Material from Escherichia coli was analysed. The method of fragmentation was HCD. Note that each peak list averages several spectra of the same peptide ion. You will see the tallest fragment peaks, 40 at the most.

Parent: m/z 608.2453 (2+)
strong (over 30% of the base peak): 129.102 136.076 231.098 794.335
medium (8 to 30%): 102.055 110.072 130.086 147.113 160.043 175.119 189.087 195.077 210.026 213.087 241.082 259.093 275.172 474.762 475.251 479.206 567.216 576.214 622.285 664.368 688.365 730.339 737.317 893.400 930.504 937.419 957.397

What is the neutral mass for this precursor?
It is 1214.476 Da, since (m/z − 1.00728) × 2 gives that value.

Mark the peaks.
147.11 = y1, 275.17 = y2, 475.25 = y4, 622.29 = y5, 737.32 = y6, 794.34 = y7, 957.40 = y8, 479.21 = y8²⁺, 259.09 = b2, 129.10 = y1-H2O, 130.09 = y1-NH3, 730.34 = y7-CH4SO, 893.40 = y8-CH4SO, 241.08 = b2-H2O, 102.06 = a1, 231.10 = a2, 136.08 = imm Y

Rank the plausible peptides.
EEYGDM(+15.99)AEQK [confident]

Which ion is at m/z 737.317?
Ion y6 is the peak at m/z 737.317: the last 6 residues (DMAEQK), charge 1+.

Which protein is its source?
Serine transporter SdaC (sdaC, P0AAD6), residues 237 to 246.

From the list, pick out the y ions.
y1, y2, y4, y5, y6, y7 and y8.